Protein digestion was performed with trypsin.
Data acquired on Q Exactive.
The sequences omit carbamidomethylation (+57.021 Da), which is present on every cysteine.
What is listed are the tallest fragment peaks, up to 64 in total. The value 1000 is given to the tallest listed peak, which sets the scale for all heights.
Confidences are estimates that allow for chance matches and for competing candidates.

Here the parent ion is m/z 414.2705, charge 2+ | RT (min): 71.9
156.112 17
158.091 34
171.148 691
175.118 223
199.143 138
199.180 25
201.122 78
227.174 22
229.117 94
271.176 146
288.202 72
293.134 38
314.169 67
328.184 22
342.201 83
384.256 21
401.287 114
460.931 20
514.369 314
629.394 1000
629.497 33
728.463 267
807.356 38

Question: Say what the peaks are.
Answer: y1-17 158.091 | a2 171.148 | y1 175.118 | b2 199.143 | int(LI-28) 199.180 | int(DL-28) 201.122 | int(LI) 227.174 | int(DL) 229.117 | y2-17 271.176 | y2 288.202 | b3 314.169 | int(VDL) 328.184 | int(DLI) 342.201 | y3-17 384.256 | y3 401.287 | y4 514.369 | y5 629.394 | y6 728.463

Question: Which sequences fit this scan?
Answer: VVDLILR (99%)

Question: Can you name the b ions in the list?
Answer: b2 and b3.

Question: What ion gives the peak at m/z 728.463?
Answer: The ion y6 accounts for m/z 728.463: the last 6 residues (VDLILR), charge 1+.

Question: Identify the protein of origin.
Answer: Thiamine thiazole synthase (thi4, A0A0K2G8T3, Nitrospira moscoviensis), residues 135 to 141; the same sequence is also encoded elsewhere (other genes: 2).

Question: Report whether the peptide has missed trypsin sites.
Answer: None.